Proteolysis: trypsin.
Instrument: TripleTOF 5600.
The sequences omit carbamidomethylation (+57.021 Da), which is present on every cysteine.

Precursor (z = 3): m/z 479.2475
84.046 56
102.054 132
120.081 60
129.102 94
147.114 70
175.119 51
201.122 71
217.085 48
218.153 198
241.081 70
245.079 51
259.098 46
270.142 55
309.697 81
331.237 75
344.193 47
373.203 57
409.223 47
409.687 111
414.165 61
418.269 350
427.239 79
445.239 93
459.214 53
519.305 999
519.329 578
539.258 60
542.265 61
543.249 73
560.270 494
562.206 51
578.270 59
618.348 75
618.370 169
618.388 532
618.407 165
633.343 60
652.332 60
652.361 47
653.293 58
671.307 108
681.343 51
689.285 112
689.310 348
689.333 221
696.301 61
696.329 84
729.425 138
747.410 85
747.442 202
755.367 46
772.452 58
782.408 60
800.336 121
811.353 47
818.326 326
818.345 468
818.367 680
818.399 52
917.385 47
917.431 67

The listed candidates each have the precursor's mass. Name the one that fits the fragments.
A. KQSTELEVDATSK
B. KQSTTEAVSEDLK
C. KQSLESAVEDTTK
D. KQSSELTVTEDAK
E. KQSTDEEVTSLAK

Answer: E
The counts of b and y ions that match are 3 for A, 3 for B, 2 for C, 4 for D and 16 for E.

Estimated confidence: almost certain, 99%
What each peak is: 519.31 y5, 618.39 y6, 560.27 b5, 818.35 b7, 418.27 y4, 689.31 b6, 218.15 y2, 729.43 y7-H2O, 102.05 Imm-E, 800.34 b7-H2O, 409.69 b7²⁺, 671.31 b6-H2O, 129.10 y1-H2O, 445.24 b4, 747.41 y7, 309.70 y6²⁺, 427.24 b4-H2O, 331.24 y3, 543.25 b5-NH3, 201.12 y2-NH3, 147.11 y1, 917.43 b8, 542.27 b5-H2O, 120.08 b2-H2O²⁺, 84.05 Imm-E-H2O, 459.21 b8²⁺, 245.08 internal DE, 217.09 internal TD, 344.19 b3